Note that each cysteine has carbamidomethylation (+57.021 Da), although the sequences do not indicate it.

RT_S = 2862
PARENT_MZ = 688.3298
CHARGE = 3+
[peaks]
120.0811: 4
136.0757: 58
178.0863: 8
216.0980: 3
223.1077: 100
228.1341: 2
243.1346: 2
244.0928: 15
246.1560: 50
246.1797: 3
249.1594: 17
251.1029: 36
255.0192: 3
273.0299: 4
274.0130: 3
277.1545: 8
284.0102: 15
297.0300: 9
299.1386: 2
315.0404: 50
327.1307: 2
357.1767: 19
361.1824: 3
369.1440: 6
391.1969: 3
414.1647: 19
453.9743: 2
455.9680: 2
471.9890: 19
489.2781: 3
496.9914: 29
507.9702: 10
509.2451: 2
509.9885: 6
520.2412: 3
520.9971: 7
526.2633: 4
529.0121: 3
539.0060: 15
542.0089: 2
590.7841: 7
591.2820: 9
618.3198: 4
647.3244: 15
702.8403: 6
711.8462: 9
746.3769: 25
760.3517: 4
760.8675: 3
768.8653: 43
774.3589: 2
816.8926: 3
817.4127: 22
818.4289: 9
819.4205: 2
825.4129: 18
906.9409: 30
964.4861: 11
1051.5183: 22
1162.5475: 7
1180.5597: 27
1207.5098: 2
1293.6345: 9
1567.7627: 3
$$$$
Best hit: SYYLNEIQ[Deamidated]SFAGAEKDAR
Reliability: 99%
Calculated mass: 2061.9643 Da; Intensity explained: 73%; Observed mass: 2061.968 Da; Order not shown by the fragments: S1-Y2, G12-A13, A17-R18
Fragment annotation:
imm F: 120.08
imm Y: 136.08
internal NE-28: 216.10
a2: 223.11
internal LN: 228.13
internal EI: 243.13
internal NE: 244.09
y2: 246.16
internal YL-28: 249.16
b2: 251.10
internal YL: 277.15
internal LNE: 357.18
y3: 361.18
internal YLN: 391.20
b3: 414.16
y4: 489.28
b4-18: 509.25
internal YLNE: 520.24
y10^2: 526.26
y11^2: 590.78
y11^2+i: 591.28
y5: 618.32
y12^2: 647.32
y13-18^2: 702.84
y13^2: 711.85
y7: 746.38
y14-17^2: 760.35
y14^2: 768.87
y15-17^2: 816.89
y8: 817.41
y15^2: 825.41
y16^2: 906.94
y9: 964.49
y10: 1051.52
y11-18: 1162.55
y11: 1180.56
y12: 1293.63

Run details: The sample analysed here came from Homo sapiens. The digesting enzyme was trypsin. Precursor fragmentation: HCD.